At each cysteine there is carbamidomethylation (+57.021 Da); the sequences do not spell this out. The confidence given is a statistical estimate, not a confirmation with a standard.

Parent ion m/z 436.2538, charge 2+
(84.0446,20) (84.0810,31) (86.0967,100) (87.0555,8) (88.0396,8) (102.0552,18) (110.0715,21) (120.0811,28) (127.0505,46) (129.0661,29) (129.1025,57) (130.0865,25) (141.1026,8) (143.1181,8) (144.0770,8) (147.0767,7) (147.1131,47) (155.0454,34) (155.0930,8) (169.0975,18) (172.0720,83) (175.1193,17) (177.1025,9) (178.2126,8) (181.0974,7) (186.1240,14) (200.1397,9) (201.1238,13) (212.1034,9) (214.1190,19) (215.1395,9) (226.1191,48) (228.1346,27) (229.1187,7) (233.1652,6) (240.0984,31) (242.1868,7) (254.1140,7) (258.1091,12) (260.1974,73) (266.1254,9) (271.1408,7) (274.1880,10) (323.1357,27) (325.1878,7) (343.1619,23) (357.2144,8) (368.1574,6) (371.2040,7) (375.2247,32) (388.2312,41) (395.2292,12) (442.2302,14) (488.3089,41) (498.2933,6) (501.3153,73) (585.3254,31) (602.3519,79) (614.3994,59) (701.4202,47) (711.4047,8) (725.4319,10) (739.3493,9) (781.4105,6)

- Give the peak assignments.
  147.1131 [y1 +K], 260.1974 [y2 +L], 375.2247 [y3 +D], 488.3089 [y4 +I], 129.1025 [y1-H2O], 130.0865 [y1-NH3], 242.1868 [y2-H2O], 357.2144 [y3-H2O], 84.0446 [imm. Q-NH3], 84.0810 [imm. K-NH3], 86.0967 [imm. L/I], 88.0396 [imm. D]

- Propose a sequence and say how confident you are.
  [Acetyl]-QGRIDLK
Confidence: 0.99

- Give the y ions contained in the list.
  y1, y2, y3 and y4.

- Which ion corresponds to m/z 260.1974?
  The annotation at m/z 260.1974 is y2, which stands for the last 2 residues (LK), charge 1+.